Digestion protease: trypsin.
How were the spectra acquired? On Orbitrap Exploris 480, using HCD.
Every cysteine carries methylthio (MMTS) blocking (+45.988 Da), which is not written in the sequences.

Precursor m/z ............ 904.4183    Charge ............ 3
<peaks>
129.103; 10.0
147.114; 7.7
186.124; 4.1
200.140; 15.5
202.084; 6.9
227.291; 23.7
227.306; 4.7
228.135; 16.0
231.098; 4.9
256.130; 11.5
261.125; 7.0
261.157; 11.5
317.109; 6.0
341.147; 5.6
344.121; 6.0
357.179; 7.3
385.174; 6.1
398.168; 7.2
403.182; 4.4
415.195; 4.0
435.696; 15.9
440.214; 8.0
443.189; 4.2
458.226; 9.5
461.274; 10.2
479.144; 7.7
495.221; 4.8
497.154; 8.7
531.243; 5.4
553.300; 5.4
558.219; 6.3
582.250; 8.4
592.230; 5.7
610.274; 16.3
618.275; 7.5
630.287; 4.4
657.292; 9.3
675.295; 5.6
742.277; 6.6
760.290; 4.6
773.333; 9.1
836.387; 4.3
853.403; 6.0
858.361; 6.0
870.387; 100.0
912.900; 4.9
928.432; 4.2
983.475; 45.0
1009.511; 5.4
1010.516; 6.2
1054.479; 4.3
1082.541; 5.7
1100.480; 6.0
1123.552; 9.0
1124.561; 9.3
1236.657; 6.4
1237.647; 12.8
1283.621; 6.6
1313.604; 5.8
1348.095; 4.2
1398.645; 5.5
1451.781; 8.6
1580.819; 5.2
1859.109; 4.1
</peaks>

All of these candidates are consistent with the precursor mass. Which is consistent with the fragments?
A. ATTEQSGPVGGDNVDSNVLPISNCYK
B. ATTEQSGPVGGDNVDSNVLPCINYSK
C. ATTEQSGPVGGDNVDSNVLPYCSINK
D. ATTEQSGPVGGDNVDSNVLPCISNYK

C - ATTEQSGPVGGDNVDSNVLPYCSINK. b and y ions that find a matching peak: 15 for A, 16 for B, 18 for C and 16 for D.

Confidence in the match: 0.99
Assignments: 129.103 = y(1)-H2O, 147.114 = y(1), 200.140 = IN-CO internal, 202.084 = SN internal, 228.135 = IN internal, 231.098 = TE internal, 256.130 = b(3)-H2O, 261.125 = PY internal, 261.157 = y(2), 317.109 = DSN internal, 344.121 = GGDN internal, 385.174 = b(4)-H2O, 403.182 = b(4), 435.696 = y(7)^2+, 461.274 = y(4), 497.154 = PYCS internal, 531.243 = b(5), 610.274 = y(5), 618.275 = b(6), 657.292 = b(7)-H2O, 675.295 = b(7), 773.333 = y(6), 853.403 = b(9)-H2O, 870.387 = y(7), 928.432 = b(10), 983.475 = y(8), 1082.541 = y(9), 1100.480 = b(12), 1283.621 = y(11), 1313.604 = b(14), 1398.645 = y(12)